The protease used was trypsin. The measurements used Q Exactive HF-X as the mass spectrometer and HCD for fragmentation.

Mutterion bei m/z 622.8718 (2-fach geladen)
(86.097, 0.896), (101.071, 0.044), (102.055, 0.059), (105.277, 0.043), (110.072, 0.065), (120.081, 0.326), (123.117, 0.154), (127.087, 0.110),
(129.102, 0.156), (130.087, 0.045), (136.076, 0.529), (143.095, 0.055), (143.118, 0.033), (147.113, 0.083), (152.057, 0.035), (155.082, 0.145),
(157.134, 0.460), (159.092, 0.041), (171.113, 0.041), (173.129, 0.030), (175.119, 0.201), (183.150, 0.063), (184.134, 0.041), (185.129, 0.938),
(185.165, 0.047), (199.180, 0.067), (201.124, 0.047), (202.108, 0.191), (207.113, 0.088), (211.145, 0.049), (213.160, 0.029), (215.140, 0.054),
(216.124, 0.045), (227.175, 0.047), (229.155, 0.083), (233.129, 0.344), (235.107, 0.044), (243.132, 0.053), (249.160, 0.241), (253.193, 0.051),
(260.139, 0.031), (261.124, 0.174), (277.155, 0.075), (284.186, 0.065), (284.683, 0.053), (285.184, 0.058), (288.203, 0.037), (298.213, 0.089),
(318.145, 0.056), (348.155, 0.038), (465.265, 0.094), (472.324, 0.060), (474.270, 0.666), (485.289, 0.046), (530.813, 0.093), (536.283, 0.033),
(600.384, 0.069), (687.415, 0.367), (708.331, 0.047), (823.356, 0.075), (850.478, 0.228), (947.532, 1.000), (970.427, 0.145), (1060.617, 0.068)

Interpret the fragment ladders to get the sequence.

The neutral mass calculated from the precursor m/z 622.8718 and charge 2+ is 1243.729 Da.

From the C-terminus, the y series, with water plus one proton (19.018) as its origin:
y1 175.119: +156.101 = R
y2 288.203: +113.084 = L/I
y4 472.324: +184.121 = tentatively A + L/I, order unknown
y5 600.384: +128.060 = Q
y6 687.415: +87.031 = S
y7 850.478: +163.063 = Y
y8 947.532: +97.054 = P
y9 1060.617: +113.085 = L/I
What is left from the last y ion to MH+: 184.12 = tentatively A + L/I, order unknown

b ladder from the N-terminus, baseline proton = 1.007:
b2 185.129: +184.122 = tentatively A + L/I, order unknown
b3 298.213: +113.084 = L/I

From these steps alone: [184.122]LPYSQ[184.121]LR. L is written for L/I.

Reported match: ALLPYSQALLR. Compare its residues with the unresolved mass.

The gap of 184.122 is AL, calculated 184.121.
The gap of 184.121 is AL, calculated 184.121.
Its calculated mass is 1243.729 Da, and the precursor gives 1243.729.

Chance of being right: 99%
Assignments:
| m/z | ion |
|---|---|
| 175.119 | y1 +R |
| 288.203 | y2 +L |
| 472.324 | y4 +AL |
| 600.384 | y5 +Q |
| 687.415 | y6 +S |
| 850.478 | y7 +Y |
| 947.532 | y8 +P |
| 474.270 | y8^2 |
| 1060.617 | y9 +L |
| 530.813 | y9^2 |
| 185.129 | b2 +AL |
| 298.213 | b3 +L |
| 465.265 | y8-H2O^2 |
| 157.134 | a2 |
| 183.150 | internal LP-CO |
| 199.180 | internal LL-CO |
| 211.145 | internal LP |
| 227.175 | internal LL |
| 233.129 | internal PY-CO |
| 261.124 | internal PY |
| 348.155 | internal PYS |
| 86.097 | immonium L/I |
| 101.071 | immonium Q |
| 136.076 | immonium Y |